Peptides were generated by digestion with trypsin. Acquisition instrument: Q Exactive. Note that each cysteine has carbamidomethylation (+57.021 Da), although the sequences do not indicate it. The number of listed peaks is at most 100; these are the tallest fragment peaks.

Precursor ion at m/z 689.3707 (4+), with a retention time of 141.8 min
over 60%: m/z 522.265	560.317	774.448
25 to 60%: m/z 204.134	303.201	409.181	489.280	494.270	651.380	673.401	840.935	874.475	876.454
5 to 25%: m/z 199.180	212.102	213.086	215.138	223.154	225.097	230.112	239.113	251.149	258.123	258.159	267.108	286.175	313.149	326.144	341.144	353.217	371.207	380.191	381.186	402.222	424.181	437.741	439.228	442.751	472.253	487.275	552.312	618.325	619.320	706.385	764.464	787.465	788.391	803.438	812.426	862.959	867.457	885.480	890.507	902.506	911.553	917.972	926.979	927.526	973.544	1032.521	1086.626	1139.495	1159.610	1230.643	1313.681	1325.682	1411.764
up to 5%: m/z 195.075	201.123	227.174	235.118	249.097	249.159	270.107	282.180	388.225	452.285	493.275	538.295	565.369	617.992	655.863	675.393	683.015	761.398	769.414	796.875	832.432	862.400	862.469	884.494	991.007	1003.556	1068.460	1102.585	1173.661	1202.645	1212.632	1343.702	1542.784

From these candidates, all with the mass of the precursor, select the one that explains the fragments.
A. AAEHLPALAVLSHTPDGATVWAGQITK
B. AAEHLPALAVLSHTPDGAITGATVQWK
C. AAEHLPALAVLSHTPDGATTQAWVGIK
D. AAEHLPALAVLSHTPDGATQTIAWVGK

Chosen: D (AAEHLPALAVLSHTPDGATQTIAWVGK).

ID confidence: high
Interpreted peaks:
201.123	int LS
204.134	y2
212.102	int TQ-H2O
213.086	int PD
215.138	int TI
223.154	int HL-CO
225.097	int SH
230.112	int TQ
239.113	int HT
249.097	int EH-H2O
251.149	int HL
258.123	int AW
267.108	int EH
270.107	int PDG
282.180	int LPA
286.175	y3-NH3
303.201	y3
326.144	int SHT
341.144	int PDGA
353.217	int PALA
371.207	int IAW
380.191	int EHL
381.186	a4
402.222	b8^2
409.181	b4
437.741	b9^2
439.228	int LSHT
442.751	y8-H2O^2
452.285	int PALAV
472.253	y4-NH3
487.275	b10^2
489.280	y4
493.275	y9-H2O^2
494.270	a5
522.265	b5
560.317	y5
565.369	int PALAVL
618.325	b19^3
619.320	b6
655.863	b13^2
673.401	y6
706.385	b14^2
774.448	y7
803.438	b8
812.426	b16^2
840.935	b17^2
867.457	b18-H2O^2
874.475	b9
876.454	b18^2
884.494	y8-H2O
885.480	y8-NH3
902.506	y8
917.972	b19-H2O^2
926.979	b19^2
973.544	b10
991.007	b20^2
1003.556	y9
1032.521	b21-H2O^2
1086.626	b11
1173.661	b12
1325.682	y13-H2O
1343.702	y13
1411.764	b14